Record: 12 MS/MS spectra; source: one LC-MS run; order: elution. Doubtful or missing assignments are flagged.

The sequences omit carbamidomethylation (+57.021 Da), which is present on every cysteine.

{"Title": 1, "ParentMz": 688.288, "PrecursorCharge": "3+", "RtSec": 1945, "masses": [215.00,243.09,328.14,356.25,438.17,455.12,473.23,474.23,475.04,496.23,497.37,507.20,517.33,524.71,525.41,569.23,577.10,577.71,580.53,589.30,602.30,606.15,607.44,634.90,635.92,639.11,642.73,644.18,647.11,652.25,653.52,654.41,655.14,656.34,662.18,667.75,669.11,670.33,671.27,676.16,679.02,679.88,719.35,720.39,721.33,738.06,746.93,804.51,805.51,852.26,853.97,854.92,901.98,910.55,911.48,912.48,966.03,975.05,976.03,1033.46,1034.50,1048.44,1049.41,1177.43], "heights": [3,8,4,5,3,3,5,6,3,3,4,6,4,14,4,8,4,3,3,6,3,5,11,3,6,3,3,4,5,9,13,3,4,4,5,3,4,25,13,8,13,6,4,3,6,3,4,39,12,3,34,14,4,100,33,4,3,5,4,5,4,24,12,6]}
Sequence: LELVDQDEEGHCNSECK at M+1
Confidence: highly likely, 90%
Elemental formula: C81H128N24O35S2 | Residues the ladder does not order: Q6-E9, G10-K17
Peak assignments:
496.23  y8 2+
746.93  y12 2+
804.51  y13 2+
853.97  y14 2+
910.55  y15 2+
607.44  y15 3+
975.05  y16 2+
243.09  b2
356.25  b3
328.14  a3
670.33  a6

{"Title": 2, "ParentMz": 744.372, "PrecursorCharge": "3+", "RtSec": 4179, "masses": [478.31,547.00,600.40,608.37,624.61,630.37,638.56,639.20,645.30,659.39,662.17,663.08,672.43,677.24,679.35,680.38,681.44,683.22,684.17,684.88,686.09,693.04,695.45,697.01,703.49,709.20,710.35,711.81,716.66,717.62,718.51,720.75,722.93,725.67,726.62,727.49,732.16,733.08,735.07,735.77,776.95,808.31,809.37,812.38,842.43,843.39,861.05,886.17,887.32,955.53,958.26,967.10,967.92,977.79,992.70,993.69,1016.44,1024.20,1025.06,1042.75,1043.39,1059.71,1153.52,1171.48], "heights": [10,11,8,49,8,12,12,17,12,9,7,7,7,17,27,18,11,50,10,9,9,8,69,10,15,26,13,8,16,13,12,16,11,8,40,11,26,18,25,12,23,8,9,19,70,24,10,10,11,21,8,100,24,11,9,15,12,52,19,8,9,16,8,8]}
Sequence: IANPDFKDDPYIYAFNSLK
Confidence: almost certain, 99%
Elemental formula: C105H151N23O31 | Residues the ladder does not order: P4-D5, F6-D9, P10-Y11, N16-K19
Peak assignments:
608.37  y5
679.35  y6
842.43  y7
955.53  y8
861.05  y14 2+
967.10  y16 2+
1024.20  y17 2+
683.22  y17 3+
1059.71  y18 2+
1016.44  b9
695.45  b12 2+
776.95  b13 2+
812.38  b14 2+
886.17  b15 2+
843.39  y7 isotope

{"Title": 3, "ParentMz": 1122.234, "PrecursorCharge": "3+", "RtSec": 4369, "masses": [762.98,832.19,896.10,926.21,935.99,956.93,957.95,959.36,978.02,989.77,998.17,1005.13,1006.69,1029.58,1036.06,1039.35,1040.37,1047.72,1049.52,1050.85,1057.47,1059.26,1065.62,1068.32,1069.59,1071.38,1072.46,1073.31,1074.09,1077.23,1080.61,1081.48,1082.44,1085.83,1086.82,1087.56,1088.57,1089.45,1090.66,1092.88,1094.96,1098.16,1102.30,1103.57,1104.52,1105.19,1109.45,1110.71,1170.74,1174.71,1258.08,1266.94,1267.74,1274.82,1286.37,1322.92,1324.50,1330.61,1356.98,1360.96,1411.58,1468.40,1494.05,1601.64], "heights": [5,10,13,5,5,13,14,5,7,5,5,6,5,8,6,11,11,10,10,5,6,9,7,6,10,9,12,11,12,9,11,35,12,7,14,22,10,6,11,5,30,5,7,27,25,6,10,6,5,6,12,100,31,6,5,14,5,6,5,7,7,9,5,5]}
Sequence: IDTVDCQPSGPQGGVLVFVSGTITTGPGEHPLK at M+1
Confidence: more likely than not, 75%
Peak assignments:
1005.13  y20 2+
1174.71  y24 2+
1266.94  y26 2+
1330.61  y27 2+
1468.40  y29 2+
832.19  b7
935.99  b18 2+
1057.47  b21 2+

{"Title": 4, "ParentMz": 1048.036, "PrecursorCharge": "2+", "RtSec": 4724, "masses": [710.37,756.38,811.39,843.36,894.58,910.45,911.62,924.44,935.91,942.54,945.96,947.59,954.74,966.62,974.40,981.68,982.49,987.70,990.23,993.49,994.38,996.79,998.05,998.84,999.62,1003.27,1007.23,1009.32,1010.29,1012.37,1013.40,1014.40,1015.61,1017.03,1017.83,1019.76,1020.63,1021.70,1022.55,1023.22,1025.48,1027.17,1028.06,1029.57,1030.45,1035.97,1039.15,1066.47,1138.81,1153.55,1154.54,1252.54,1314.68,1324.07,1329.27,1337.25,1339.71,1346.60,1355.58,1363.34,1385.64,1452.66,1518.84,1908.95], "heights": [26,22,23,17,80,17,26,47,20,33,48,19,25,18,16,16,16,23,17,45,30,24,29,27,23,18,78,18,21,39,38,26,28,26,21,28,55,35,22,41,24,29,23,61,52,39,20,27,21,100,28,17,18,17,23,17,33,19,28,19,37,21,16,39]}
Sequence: SVDDLILSVGSGGGGAPAAAAAAPA
Confidence: highly likely, 85%
Elemental formula: C89H147N25O33 | Residues the ladder does not order: S1-V2, D3-I6, G10-G15, P17-A25
Peak assignments:
710.37  y9
1153.55  y16
1252.54  y17
1339.71  y18
1452.66  y19
1908.95  y23
756.38  b7
843.36  b8
942.54  b9
1314.68  b15
1385.64  b16
924.44  b9-H2O
1039.15  p-H2O 2+
1154.54  y16 isotope

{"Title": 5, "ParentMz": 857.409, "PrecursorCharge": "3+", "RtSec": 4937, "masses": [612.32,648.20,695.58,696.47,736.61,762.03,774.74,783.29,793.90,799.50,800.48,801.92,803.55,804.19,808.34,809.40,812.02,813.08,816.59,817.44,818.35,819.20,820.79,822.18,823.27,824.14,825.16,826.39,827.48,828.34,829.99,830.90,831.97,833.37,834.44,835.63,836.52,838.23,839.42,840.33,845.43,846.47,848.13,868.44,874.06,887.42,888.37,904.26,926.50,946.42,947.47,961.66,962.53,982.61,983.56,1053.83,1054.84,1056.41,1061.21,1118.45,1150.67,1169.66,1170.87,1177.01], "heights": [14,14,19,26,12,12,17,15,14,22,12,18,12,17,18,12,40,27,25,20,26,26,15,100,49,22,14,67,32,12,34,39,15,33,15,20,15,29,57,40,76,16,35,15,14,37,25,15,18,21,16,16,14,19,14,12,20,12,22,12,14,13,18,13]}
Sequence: SFVEALDAIDNGINQYDTEQTPK at M+2
Confidence: more likely than not, 80%
Peak assignments:
818.35  y7
812.02  y14 2+
868.44  y15 2+
961.66  y17 2+
833.37  b8
946.42  b9
834.44  b8 isotope
947.47  b9 isotope

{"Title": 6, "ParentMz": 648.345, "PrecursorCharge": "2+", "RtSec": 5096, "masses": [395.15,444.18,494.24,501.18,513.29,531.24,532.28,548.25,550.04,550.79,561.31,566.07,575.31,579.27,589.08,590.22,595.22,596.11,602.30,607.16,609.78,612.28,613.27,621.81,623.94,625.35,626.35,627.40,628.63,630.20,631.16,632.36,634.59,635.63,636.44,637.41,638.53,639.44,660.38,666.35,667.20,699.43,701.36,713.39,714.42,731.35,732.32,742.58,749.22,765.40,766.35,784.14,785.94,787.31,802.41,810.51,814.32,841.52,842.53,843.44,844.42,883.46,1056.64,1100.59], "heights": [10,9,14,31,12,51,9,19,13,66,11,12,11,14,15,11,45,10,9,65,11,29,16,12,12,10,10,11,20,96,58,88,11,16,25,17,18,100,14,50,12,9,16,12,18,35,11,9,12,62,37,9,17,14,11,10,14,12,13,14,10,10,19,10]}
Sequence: SSVSGIVATVFGAT
Confidence: highly likely, 90%
Elemental formula: C57H94N14O20 | Residues the ladder does not order: S1-I6, F11-T14
Peak assignments:
395.15  y4
494.24  y5
595.22  y6
666.35  y7
765.40  y8
531.24  b6
630.20  b7
701.36  b8
802.41  b9
513.29  b6-H2O
612.28  b7-H2O
883.46  b10-H2O
639.44  p-H2O 2+
532.28  b6 isotope
596.11  y6 isotope
667.20  y7 isotope
766.35  y8 isotope

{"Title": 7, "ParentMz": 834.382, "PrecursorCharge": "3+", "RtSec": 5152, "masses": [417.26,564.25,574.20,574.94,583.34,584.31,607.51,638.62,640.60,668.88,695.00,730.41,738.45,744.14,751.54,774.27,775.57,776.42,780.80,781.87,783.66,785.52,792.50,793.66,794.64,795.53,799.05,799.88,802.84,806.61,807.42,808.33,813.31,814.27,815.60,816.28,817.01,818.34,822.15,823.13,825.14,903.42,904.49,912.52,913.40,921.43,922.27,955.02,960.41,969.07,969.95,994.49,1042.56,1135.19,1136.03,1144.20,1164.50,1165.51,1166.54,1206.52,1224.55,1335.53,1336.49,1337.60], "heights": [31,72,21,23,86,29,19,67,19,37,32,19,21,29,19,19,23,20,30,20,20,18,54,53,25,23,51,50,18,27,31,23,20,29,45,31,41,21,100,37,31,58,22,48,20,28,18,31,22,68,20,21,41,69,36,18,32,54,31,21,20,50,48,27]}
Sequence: AAAGGGGAGGFEGGFGNPFEDIFNAGR at M+1
Confidence: highly likely, 90%
Elemental formula: C110H154N32O36 | Residues the ladder does not order: G4-A8, G9-F11, E12-G13, G14-F15, G16-N17, P18-F19, N24-A25, G26-R27
Peak assignments:
417.26  y4
564.25  y5
792.50  y7
921.43  y8
1165.51  y10
994.49  y19 2+
1144.20  y24 2+
774.27  b11
960.41  b13
1164.50  b15
1335.53  b17
912.52  b21 2+
969.07  b22 2+
1042.56  b23 2+
1135.19  b25 2+
903.42  b12 or b21-H2O 2+
922.27  y8 isotope
1166.54  y10 isotope
1336.49  b17 isotope

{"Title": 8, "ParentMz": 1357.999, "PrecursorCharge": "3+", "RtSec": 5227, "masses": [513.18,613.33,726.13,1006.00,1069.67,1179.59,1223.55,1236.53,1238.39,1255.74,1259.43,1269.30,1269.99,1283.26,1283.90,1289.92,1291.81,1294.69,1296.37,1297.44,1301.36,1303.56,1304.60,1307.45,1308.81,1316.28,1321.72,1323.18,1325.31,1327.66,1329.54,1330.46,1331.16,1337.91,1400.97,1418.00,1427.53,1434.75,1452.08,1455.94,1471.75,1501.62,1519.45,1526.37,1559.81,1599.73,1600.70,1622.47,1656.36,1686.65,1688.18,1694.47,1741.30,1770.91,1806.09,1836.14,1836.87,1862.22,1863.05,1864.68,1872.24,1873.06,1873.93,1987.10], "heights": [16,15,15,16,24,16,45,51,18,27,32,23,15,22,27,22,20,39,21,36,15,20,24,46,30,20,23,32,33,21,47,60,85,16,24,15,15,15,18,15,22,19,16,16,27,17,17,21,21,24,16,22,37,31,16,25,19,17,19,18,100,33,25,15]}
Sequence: unassigned

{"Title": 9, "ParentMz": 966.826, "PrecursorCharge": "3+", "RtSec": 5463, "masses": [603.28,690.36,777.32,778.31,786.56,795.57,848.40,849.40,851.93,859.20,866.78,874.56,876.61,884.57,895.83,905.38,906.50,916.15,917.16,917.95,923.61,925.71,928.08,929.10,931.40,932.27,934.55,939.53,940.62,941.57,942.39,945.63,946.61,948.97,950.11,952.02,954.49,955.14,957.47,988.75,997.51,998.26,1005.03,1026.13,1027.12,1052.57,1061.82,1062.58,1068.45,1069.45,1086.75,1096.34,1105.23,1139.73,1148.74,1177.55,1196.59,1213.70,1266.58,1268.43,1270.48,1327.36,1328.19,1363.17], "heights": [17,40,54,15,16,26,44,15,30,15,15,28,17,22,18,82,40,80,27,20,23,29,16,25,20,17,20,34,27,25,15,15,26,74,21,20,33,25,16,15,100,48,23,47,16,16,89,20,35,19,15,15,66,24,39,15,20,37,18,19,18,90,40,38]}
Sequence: IMSPGAGEIIHEAVLALQYGASSEDIAR
Confidence: highly likely, 90%
Elemental formula: C126H204N34O42S | Residues the ladder does not order: I1-A16, E24-I26
Peak assignments:
603.28  y5
690.36  y6
777.32  y7
848.40  y8
905.38  y9
1068.45  y10
1196.59  y11
795.57  b16 2+
851.93  b17 2+
916.15  b18 2+
997.51  b19 2+
1026.13  b20 2+
1061.82  b21 2+
1105.23  b22 2+
1148.74  b23 2+
1327.36  b26 2+
1363.17  b27 2+
786.56  b16-H2O 2+
1052.57  b21-H2O 2+
1139.73  b23-H2O 2+
778.31  y7 isotope
849.40  y8 isotope
906.50  y9 isotope
1069.45  y10 isotope

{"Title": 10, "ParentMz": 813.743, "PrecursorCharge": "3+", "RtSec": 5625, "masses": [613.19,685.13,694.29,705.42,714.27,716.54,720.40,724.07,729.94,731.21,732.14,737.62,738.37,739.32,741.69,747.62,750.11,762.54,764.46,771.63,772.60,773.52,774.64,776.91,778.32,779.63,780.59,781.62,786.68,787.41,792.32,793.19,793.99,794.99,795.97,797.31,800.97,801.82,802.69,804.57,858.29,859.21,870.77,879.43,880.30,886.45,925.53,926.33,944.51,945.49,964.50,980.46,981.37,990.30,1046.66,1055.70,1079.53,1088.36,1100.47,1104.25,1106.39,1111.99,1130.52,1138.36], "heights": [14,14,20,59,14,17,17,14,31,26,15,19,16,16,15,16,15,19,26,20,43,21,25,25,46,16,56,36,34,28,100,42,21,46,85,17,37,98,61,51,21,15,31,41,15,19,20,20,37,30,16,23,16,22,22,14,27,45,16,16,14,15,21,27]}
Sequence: SQLLFELLDASLGATSSPDCSVK at M+1
Confidence: highly likely, 90%
Elemental formula: C105H172N26O38S | Residues the ladder does not order: S1-Q2, L4-F5, E6-L7, D9-A10, S11-G13, P18-K23
Peak assignments:
705.42  y6
792.32  y7
879.43  y8
980.46  y9
804.57  y16 2+
925.53  y18 2+
1055.70  y20 2+
1111.99  y21 2+
944.51  b8
1130.52  b10
694.29  b13 2+
729.94  b14 2+
780.59  b15 2+
793.19  y7 isotope
880.30  y8 isotope
981.37  y9 isotope

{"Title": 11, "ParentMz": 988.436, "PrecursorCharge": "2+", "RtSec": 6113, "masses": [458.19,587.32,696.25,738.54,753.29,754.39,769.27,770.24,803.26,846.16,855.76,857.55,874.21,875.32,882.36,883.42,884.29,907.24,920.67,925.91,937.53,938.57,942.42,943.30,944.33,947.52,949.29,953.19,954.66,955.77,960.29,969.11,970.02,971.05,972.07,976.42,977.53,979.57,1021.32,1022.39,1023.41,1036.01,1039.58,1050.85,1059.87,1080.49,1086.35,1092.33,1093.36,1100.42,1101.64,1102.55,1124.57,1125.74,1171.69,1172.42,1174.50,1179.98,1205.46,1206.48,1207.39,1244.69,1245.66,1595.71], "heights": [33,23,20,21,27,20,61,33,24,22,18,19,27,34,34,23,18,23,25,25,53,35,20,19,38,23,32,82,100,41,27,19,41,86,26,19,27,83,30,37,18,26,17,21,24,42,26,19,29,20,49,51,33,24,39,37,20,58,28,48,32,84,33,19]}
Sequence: ADCLDDLAFAIM(ox)QEMSK at M+2
Confidence: about even, 40%
Next best: ADCLDDLAFAIMQEM(ox)SK at M+2 (less likely, 15%)
The fragments leave the site open.
Peak assignments for the leading candidate:
769.27  y6
882.36  y7
953.19  y8
1100.42  y9
1171.69  y10
803.26  b7
874.21  b8
1021.32  b9
1092.33  b10
1205.46  b11
770.24  y6 isotope
883.42  y7 isotope

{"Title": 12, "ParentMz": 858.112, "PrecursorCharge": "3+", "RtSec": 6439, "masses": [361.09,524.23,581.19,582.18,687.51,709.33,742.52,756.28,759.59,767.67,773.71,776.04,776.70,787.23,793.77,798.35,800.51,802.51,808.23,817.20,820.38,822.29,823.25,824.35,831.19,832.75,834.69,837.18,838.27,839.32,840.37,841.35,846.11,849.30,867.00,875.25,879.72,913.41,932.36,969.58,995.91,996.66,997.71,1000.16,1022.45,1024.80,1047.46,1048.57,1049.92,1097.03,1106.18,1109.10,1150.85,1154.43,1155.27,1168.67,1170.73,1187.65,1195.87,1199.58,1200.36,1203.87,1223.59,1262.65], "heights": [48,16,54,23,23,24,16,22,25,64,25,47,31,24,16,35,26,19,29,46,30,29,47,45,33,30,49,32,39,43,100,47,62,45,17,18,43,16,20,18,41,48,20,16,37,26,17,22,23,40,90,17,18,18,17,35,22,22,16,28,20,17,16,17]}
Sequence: DDVWHALIVVISNASELQGYSVR at M+1
Confidence: almost certain, 99%
Elemental formula: C115H179N31O36 | Residues the ladder does not order: D1-L7, I8-S12, N13-A14, S15-E16, S21-V22
Peak assignments:
361.09  y3
524.23  y4
581.19  y5
709.33  y6
822.29  y7
1223.59  y11
837.18  b7
767.67  b14 2+
875.25  b16 2+
995.91  b18 2+
1024.80  b19 2+
1106.18  b20 2+
1199.58  b22 2+
932.36  b8-H2O or b17 2+
582.18  y5 isotope

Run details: The proteins underwent trypsin digestion. The peptide ions were fragmented by CID. Fragment masses are of low resolution, good to about 0.5 m/z.